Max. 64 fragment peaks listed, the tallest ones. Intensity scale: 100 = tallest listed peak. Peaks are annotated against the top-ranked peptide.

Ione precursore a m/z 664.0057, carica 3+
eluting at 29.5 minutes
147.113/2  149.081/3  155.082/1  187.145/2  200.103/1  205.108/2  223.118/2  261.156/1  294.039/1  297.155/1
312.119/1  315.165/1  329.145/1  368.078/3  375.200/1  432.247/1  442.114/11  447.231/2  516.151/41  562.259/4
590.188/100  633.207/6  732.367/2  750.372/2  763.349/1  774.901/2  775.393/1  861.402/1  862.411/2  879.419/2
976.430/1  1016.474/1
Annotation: y1 +K = 147.113 | y2 +N = 261.156 | y3 +N = 375.200 | y6 +EFV = 750.372 | y7 +E = 879.419 | y8 +H = 1016.474 | y12^2 = 774.901 | b2 +QA = 200.103 | b3 +E = 329.145 | y6-18 = 732.367 | y7-18 = 861.402 | b3-17 = 312.119
Proposed peptide: QAELFKEKHEEFVNNK [90%]
Modifications: none
Precursor mass error: -0.2 ppm
Matched intensity: 9%
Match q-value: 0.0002
Protein: Peroxiredoxin (PF3D7_1027300, Q8IJD0)
Species: Plasmodium falciparum
Observed mass: 1988.995 Da

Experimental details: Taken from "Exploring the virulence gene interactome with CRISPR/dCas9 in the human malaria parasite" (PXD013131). Material from Plasmodium falciparum 3D7 was analysed. Recorded for this sample: strain: 3D7. Enzyme used for proteolysis: trypsin. Run on Q Exactive HF-X, fragmented with HCD.